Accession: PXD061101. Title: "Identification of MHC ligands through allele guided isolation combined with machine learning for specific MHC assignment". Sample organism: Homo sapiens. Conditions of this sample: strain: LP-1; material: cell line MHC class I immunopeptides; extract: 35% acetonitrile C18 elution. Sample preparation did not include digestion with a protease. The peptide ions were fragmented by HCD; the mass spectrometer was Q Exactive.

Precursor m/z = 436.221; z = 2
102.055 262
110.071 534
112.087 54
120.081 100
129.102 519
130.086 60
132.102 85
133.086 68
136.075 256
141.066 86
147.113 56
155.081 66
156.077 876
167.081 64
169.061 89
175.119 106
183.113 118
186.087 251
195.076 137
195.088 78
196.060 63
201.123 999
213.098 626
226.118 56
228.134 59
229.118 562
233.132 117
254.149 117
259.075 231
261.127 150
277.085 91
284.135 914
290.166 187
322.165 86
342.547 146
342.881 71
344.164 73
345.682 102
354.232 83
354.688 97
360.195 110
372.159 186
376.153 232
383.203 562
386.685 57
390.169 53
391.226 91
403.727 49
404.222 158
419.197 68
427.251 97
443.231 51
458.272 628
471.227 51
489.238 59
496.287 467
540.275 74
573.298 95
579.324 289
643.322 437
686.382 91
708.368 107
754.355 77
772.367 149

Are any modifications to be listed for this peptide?
Yes, it bears oxidation on M3.

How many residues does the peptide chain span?
Its length is 8 residues.

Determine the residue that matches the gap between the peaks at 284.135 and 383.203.
Difference 99.068, in line with valine (V) (residue mass 99.068).

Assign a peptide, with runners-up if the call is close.
VEM[Oxidation]LVAGH
Assignment confidence: confident, 99%

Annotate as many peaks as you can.
a2: 201.123
y3: 284.135
y1: 156.077
y2: 213.098
b2: 229.118
y4: 383.203
immonium H: 110.071
y5: 496.287
y6: 643.322
y6-CH4SO: 579.324
immonium E: 102.055
b3: 376.153
int. EM[Oxidation]-H2O: 259.075
y6-CH4SO²⁺: 290.166
int. EM[Oxidation]L-H2O: 372.159
prec-CH4SO²⁺: 404.222
int. M[Oxidation]L: 261.127
y7: 772.367
int. M[Oxidation]L-CO: 233.132
int. M[Oxidation]LV: 360.195
y7-CH4SO: 708.368
y7-CH4SO²⁺: 354.688
int. EM[Oxidation]: 277.085
y6²⁺: 322.165
y2-H2O: 195.088
y7-H2O: 754.355
int. VAG: 228.134
b4: 489.238
y7²⁺: 386.685
int. EM[Oxidation]L: 390.169
b4-H2O: 471.227

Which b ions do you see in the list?
b2, b3 and b4.